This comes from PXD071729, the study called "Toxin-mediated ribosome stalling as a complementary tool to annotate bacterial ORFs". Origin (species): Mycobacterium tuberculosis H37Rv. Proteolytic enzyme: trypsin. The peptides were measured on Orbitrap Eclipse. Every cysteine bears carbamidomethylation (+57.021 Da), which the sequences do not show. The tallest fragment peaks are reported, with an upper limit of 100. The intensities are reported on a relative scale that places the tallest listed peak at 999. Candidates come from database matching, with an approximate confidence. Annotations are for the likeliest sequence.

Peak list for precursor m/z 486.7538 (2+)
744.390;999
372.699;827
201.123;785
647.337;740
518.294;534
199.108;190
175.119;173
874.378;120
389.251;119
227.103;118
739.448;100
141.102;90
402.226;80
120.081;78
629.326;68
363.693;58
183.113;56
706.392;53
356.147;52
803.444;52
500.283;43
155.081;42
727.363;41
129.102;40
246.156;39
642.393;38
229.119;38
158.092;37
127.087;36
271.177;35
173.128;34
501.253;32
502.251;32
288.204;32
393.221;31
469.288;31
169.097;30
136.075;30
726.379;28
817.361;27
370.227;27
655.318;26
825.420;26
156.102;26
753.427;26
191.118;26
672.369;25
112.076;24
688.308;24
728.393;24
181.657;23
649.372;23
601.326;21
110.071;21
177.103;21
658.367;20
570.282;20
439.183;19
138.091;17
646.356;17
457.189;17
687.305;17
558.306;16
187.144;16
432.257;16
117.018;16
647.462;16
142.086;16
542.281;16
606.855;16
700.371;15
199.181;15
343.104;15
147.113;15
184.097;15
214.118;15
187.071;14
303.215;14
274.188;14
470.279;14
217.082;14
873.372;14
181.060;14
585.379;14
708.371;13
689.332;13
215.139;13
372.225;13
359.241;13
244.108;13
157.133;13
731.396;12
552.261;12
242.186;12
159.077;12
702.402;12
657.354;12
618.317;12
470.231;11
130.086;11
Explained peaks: 158.092 (y1-NH3), 175.119 (y1), 187.144 (TL-CO internal), 199.108 (PE-CO internal), 201.123 (a2), 215.139 (TL internal), 227.103 (PE internal), 229.119 (b2), 271.177 (y2-NH3), 288.204 (y2), 356.147 (PEE internal), 363.693 (y6-H2O(2+)), 372.225 (y3-NH3), 372.699 (y6(2+)), 389.251 (y3), 500.283 (y4-H2O), 518.294 (y4), 570.282 (PEETL internal), 629.326 (y5-H2O), 647.337 (y5), 726.379 (y6-H2O), 727.363 (y6-NH3), 744.390 (y6)
Proposed peptide: DLPEETLR (99%)
Formula: C41H69N11O16; Precursor error: +0.7 ppm; Explained intensity: 71%; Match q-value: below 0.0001; Protein: 3-methyl-2-oxobutanoate dehydrogenase subunit alpha (bkdA, P9WIS3); Location: 38-45; Organism: Mycobacterium tuberculosis; Neutral mass: 971.493 Da; Order taken from the database: D1-L2